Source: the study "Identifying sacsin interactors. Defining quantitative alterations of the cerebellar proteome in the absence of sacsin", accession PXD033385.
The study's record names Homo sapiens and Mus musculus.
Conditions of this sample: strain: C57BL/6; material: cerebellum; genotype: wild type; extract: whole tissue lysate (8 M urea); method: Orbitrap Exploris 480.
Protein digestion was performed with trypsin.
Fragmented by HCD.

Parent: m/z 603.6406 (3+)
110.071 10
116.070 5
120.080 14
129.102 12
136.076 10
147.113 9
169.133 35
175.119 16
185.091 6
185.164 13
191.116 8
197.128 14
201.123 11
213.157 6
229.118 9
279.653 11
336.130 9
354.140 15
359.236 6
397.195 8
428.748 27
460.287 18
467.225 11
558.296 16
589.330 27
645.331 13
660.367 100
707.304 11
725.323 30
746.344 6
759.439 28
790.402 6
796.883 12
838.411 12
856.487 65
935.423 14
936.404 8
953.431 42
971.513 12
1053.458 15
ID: ESHLSNGLDPVAETAIR
Estimated confidence: confident
Modifications: none; Formula: C76H125N23O28; Monoisotopic mass: 1807.9064 Da; Precursor mass error: -3.6 ppm; Bond coverage: 11 of 16; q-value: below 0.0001; Observed mass: 1807.900 Da
Labelled peaks:
ion	m/z
imm. H	110.071
internal PV-CO	169.133
y1	175.119
internal PV	197.128
internal LS	201.123
internal LD	229.118
b3-H2O	336.130
b3	354.140
y3	359.236
y8++	428.748
y4	460.287
b4	467.225
y5	589.330
y6	660.367
b7-H2O	707.304
b7	725.323
y7	759.439
b8	838.411
y8	856.487
b9-H2O	935.423
b9-NH3	936.404
b9	953.431
y9	971.513